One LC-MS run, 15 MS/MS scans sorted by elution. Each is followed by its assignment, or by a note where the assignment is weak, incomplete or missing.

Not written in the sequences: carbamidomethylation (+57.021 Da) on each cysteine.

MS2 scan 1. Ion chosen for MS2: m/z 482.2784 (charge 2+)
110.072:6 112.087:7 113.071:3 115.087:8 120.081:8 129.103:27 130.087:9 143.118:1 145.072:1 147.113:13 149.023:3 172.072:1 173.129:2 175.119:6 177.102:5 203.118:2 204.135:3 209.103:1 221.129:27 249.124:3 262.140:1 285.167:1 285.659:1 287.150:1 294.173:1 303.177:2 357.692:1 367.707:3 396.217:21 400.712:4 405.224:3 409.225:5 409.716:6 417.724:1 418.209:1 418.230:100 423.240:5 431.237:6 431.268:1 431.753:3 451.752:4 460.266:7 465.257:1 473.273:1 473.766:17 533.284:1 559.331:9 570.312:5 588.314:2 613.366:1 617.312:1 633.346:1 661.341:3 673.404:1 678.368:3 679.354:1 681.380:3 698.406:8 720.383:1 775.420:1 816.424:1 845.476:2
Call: TFRQQRK
How sure: highly likely
Mods: none; Error: +1.3 ppm; Share of listed intensity explained: 42%; Taxon: Mus musculus
Fragment ions:
a2 221.129
y1-H2O 129.103
p-NH3²⁺ 473.766
y1 147.113
y1-NH3 130.087
y4 559.331
imm. F 120.081
y5-NH3 698.406
imm. R-NH3 112.087
b6²⁺ 409.225
y6-NH3²⁺ 423.240
b6-NH3²⁺ 400.712
b2 249.124
b5 661.341
b3 405.224
y6²⁺ 431.753
y6-NH3 845.476
a5 633.346
b4 533.284
p-H2O²⁺ 473.273
y3 431.268

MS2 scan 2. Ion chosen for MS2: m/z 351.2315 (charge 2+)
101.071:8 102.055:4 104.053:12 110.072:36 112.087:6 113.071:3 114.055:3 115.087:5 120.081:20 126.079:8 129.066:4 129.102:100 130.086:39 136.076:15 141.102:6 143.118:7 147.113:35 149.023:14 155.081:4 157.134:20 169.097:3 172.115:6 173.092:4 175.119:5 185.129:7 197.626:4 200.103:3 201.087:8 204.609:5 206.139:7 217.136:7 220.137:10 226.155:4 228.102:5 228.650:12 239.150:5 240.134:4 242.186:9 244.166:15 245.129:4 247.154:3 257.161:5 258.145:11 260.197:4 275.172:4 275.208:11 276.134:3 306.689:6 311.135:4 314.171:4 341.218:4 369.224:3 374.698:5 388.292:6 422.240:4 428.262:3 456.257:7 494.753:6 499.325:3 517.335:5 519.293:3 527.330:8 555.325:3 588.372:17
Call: unknown

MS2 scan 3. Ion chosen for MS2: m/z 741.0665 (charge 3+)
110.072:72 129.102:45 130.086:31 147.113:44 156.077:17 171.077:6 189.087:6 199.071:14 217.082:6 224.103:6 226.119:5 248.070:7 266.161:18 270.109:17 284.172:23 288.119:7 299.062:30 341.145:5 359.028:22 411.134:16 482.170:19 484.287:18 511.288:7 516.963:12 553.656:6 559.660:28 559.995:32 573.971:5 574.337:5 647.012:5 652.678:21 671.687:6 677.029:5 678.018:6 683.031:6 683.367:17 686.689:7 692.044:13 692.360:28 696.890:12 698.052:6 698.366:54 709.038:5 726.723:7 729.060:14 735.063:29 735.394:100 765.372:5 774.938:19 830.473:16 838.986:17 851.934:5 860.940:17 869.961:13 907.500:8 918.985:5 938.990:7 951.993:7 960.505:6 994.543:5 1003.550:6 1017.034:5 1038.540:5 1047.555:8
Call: ESAAADKRPTVRPRSDVTHK
How sure: highly likely
Mods: none; Error: +2.4 ppm; Share of listed intensity explained: 53%; Taxon: Mus musculus
Fragment ions:
p-NH3³⁺ 735.394
imm. H 110.072
y1-H2O 129.102
y1 147.113
y1-NH3 130.086
p-H2O³⁺ 735.063
y2 284.172
y13²⁺ 774.938
y2-H2O 266.161
y4 484.287
b3-H2O 270.109
b16-NH3²⁺ 860.940
y14²⁺ 838.986
y14-NH3²⁺ 830.473
b2-H2O 199.071
y12²⁺ 696.890
b3 288.119
b18-H2O²⁺ 960.505
a2 189.087
b2 217.082
y19³⁺ 698.052
y18-NH3²⁺ 994.543
b17²⁺ 918.985
b4-H2O 341.145

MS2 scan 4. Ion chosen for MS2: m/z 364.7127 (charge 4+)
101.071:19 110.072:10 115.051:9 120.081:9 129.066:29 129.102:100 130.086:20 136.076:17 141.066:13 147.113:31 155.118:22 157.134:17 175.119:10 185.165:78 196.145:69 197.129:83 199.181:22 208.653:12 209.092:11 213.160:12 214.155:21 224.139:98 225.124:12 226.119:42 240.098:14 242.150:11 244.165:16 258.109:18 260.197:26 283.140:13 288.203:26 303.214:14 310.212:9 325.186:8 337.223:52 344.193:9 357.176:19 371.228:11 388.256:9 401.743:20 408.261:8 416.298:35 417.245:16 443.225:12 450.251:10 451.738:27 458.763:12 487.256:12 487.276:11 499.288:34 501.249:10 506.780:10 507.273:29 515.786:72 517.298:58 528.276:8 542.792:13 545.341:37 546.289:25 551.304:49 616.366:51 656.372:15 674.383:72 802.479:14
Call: QLIAGGNKEELRK
How sure: almost certain
Mods: none; Error: +0.8 ppm; Share of listed intensity explained: 51%; Taxon: Mus musculus
Fragment ions:
y1-H2O 129.102
b2-H2O 224.139
y5 674.383
y9²⁺ 515.786
b3-H2O 337.223
y10²⁺ 551.304
y4 545.341
y3 416.298
y1 147.113
y9-NH3²⁺ 507.273
internal AG 129.066
a2 214.155
y6²⁺ 401.743
y1-NH3 130.086
a1 101.071
y5-H2O 656.372
y2 303.214
y6 802.479
y10-NH3²⁺ 542.792
b2-NH3 225.124
y7²⁺ 458.763
y3²⁺ 208.653
b2 242.150
y8²⁺ 487.276
y7-NH3²⁺ 450.251
y9-H2O²⁺ 506.780
internal GG 115.051
y9³⁺ 344.193
b4-H2O 408.261
y8³⁺ 325.186
internal EELR 528.276

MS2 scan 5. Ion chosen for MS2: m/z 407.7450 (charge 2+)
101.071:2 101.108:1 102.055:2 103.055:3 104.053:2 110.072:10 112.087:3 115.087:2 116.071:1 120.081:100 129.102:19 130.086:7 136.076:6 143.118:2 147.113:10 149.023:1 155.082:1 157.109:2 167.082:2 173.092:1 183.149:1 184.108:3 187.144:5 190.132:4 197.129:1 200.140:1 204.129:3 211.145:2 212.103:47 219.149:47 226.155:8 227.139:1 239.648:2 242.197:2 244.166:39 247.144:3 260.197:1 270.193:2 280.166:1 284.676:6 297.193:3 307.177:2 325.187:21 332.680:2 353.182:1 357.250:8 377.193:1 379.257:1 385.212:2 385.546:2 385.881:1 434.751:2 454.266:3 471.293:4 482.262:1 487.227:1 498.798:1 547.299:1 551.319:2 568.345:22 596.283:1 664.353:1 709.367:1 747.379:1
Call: FVPNLPK
How sure: highly likely
Mods: none; Error: +0.7 ppm; Share of listed intensity explained: 80%
Fragment ions:
imm. F 120.081
a2 219.149
internal PN 212.103
y2 244.166
y5 568.345
internal PNL 325.187
y1-H2O 129.102
y1 147.113
y3 357.250
y2-H2O 226.155
y1-NH3 130.086
y5²⁺ 284.676
y4 471.293
b2 247.144
internal PN-CO 184.108
y4-NH3 454.266
internal LP 211.145
y5-NH3 551.319
y2-NH3 227.139
internal LP-CO 183.149
internal VP 197.129
imm. K 101.108

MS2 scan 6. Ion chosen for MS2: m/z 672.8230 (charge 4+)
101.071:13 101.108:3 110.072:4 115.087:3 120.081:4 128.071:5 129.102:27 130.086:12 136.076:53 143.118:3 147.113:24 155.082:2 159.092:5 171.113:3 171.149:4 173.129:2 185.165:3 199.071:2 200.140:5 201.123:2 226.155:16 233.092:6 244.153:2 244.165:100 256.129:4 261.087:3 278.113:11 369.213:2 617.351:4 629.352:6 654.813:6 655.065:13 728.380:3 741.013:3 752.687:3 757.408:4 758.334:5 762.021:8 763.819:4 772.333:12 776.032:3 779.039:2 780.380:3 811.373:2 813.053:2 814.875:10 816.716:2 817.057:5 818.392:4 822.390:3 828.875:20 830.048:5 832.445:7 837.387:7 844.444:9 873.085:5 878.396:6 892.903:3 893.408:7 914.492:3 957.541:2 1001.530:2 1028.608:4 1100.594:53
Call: unidentified

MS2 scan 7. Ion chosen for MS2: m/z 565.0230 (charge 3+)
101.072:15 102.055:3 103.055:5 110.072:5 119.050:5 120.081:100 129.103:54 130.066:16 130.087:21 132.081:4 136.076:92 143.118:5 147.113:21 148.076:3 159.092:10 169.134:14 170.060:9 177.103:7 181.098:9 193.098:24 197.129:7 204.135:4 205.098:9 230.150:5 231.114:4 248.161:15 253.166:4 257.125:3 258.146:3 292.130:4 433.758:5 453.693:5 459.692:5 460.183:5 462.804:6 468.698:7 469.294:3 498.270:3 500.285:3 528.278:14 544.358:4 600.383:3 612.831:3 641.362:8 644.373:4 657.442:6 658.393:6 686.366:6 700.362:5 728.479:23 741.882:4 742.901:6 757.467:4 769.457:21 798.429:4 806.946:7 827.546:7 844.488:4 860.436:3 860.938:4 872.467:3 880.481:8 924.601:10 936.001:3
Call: LREELKPVALARGIK
How sure: almost certain
Mods: none; Error: +3.6 ppm; Share of listed intensity explained: 30%; Taxon: Mus musculus
Fragment ions:
y1-H2O 129.103
y7 728.479
y1-NH3 130.087
b6 769.457
y1 147.113
b4 528.278
y9 924.601
b5 641.362
y8 827.546
y6 657.442
y9²⁺ 462.804
b7²⁺ 433.758
b2-NH3 253.166
y5 544.358
a4 500.285
imm. E 102.055

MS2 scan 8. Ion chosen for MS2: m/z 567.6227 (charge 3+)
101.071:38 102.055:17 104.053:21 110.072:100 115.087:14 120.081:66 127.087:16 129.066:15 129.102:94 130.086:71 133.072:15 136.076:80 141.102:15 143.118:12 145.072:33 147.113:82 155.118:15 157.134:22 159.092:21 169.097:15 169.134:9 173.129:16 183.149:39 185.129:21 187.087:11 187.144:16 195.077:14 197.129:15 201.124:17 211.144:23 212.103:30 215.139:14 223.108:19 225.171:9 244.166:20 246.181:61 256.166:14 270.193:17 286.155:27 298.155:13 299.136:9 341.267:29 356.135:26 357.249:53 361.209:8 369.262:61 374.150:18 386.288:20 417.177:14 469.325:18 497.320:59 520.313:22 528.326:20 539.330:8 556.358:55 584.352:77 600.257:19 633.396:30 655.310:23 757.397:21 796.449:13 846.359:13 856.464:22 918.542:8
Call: none found

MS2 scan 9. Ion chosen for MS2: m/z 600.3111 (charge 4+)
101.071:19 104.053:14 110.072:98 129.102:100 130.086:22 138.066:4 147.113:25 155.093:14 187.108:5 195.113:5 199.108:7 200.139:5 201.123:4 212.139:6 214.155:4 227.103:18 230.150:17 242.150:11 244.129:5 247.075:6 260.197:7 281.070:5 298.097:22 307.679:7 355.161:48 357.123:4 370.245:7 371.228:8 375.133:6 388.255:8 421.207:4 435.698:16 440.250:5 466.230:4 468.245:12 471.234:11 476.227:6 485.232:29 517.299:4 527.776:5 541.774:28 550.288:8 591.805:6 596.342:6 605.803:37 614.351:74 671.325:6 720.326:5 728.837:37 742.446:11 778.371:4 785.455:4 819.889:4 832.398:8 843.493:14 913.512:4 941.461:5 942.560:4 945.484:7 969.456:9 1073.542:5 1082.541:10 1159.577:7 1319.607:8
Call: HCSERLSVLQMDVTKPEQIK
How sure: almost certain
Mods: only the fixed ones; Error: +0.4 ppm; Share of listed intensity explained: 86%; Taxon: Mus musculus
Fragment ions:
y1-H2O 129.102
imm. H 110.072
y5 614.351
internal PEQ 355.161
b10²⁺ 605.803
b12²⁺ 728.837
b8²⁺ 485.232
b9²⁺ 541.774
y1 147.113
y1-NH3 130.086
b2 298.097
imm. Q 101.071
internal PE 227.103
internal TK 230.150
b7²⁺ 435.698
imm. M 104.053
y7 843.493
internal PEQI 468.245
y6 742.446
internal LQ 242.150
b9 1082.541
b8 969.456
y3-NH3 371.228
y3 388.255
internal PE-CO 199.108
y5²⁺ 307.679
y3-H2O 370.245
y2 260.197
b8-H2O²⁺ 476.227
internal MD 247.075
b11²⁺ 671.325
internal TK-H2O 212.139
y5-H2O 596.342
internal QMD 375.133
b12-NH3²⁺ 720.326
internal SV 187.108
b16²⁺ 941.461
y4 517.299
b14-H2O²⁺ 819.889
y8 942.560
internal LS 201.123
internal LQ-CO 214.155
b13²⁺ 778.371

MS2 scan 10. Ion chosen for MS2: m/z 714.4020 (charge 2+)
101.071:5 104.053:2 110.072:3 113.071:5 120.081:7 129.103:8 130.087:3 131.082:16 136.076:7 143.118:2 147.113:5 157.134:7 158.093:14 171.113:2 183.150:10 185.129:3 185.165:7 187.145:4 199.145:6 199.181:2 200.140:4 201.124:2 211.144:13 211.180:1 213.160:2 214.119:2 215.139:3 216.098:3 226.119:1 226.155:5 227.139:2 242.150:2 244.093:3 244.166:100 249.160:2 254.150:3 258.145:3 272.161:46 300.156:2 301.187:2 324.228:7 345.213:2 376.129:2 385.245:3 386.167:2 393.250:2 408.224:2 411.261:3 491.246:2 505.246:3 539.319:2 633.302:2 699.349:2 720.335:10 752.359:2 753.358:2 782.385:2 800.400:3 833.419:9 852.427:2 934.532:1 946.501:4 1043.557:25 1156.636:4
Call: no confident match

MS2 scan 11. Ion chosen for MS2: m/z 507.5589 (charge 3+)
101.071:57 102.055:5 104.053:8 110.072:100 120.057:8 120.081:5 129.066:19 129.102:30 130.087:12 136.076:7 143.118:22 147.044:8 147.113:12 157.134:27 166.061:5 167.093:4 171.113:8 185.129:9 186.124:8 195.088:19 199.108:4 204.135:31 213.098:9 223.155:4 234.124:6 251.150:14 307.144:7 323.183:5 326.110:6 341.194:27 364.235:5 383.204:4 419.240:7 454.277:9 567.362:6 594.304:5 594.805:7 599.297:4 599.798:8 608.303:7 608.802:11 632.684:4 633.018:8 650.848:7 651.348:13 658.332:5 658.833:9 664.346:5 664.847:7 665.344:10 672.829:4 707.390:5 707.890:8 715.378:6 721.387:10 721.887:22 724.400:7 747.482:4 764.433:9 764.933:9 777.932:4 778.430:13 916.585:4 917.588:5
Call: none found

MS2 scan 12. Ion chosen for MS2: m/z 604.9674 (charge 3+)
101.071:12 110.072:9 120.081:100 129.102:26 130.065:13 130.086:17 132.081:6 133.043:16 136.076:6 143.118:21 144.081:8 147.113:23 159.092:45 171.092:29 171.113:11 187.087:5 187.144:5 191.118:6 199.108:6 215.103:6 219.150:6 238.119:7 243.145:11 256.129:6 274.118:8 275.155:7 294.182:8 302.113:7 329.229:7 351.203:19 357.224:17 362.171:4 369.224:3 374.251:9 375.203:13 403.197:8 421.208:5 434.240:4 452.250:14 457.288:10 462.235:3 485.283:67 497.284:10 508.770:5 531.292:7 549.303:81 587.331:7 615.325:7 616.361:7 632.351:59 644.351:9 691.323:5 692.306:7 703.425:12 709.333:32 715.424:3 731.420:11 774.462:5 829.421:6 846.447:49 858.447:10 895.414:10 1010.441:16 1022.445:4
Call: not identified

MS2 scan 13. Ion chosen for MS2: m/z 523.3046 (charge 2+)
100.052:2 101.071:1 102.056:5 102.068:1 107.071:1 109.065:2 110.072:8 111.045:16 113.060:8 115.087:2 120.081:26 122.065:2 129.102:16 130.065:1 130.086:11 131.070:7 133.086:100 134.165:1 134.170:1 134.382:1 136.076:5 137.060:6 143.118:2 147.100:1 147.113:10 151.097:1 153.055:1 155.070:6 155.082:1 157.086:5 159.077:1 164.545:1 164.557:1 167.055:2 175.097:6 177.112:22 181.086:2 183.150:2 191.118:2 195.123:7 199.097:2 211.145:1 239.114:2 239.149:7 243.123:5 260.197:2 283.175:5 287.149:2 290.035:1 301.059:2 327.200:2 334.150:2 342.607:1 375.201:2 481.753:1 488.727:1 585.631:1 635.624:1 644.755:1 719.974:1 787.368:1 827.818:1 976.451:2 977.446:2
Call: unassigned

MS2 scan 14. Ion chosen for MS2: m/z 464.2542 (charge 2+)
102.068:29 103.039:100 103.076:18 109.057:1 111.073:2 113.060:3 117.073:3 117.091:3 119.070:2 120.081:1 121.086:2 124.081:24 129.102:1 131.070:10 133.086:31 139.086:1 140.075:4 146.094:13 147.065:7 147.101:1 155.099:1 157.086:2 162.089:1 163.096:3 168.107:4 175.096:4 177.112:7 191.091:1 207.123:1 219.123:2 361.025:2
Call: unassigned

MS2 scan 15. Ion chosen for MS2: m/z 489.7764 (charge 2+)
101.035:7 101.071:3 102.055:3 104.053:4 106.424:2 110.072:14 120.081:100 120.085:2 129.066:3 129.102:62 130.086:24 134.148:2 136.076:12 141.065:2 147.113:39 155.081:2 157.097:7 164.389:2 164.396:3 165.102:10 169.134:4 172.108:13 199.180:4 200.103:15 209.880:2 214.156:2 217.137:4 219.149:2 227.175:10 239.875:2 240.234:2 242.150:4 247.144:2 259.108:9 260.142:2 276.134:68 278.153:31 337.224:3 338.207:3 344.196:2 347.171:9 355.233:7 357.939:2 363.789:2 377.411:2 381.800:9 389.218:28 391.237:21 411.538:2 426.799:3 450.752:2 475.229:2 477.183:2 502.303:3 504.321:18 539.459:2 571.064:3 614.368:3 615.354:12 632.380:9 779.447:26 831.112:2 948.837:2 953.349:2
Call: unknown

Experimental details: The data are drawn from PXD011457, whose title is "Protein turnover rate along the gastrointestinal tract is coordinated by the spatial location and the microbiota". This sample is of Mus musculus origin. Conditions of this sample: fraction: SAX fraction pH 11. Peptides were generated by digestion with trypsin. The data were collected using HCD fragmentation.